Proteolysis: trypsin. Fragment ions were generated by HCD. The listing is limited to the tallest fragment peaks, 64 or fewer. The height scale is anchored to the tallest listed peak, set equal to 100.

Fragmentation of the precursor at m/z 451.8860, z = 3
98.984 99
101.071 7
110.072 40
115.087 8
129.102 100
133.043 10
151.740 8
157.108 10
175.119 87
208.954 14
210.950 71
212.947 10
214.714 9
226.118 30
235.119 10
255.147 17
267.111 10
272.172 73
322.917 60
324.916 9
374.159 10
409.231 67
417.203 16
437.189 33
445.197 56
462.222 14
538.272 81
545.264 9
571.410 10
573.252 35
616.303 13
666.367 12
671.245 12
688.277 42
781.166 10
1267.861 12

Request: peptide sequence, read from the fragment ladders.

The 3+ precursor ion, m/z 451.8860, has neutral mass 1352.636 Da.

y series, read from the C-terminus, starting from water plus a proton (19.018):
y1 175.119: +156.101 = R
y2 272.172: +97.053 = P
y3 409.231: +137.059 = H
y4 538.272: +129.041 = E
y5 666.367: +128.095 = K
From: last y ion; to: whole peptide (MH+); difference: 687.28 = an open gap

Start at 1.007 (a proton) and follow the b series from the N-terminus:
b ion 374.159: +373.152 = an open gap
b ion 445.197: +71.038 = A
b ion 573.252: +128.055 = Q
b ion 688.277: +115.025 = D

These singly charged ions give only part of the sequence: {373.152}AQDKEHPR.

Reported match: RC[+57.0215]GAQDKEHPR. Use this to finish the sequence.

Gap 373.152 -> RC[+57.0215]G (373.153)
Calculated mass 1352.637 Da; observed 1352.636 Da.

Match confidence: 99%
Ions assigned: y1 +R at 175.119, y2 +P at 272.172, y3 +H at 409.231, y4 +E at 538.272, y5 +K at 666.367, b3 +RC[+57.0215]G at 374.159, b4 +A at 445.197, b5 +Q at 573.252, b6 +D at 688.277, y1-H2O at 157.108, y2-NH3 at 255.147, a4 at 417.203, a5 at 545.264, internal HP at 235.119, internal EH at 267.111, imm. Q at 101.071, imm. H at 110.072, imm. C(cam) at 133.043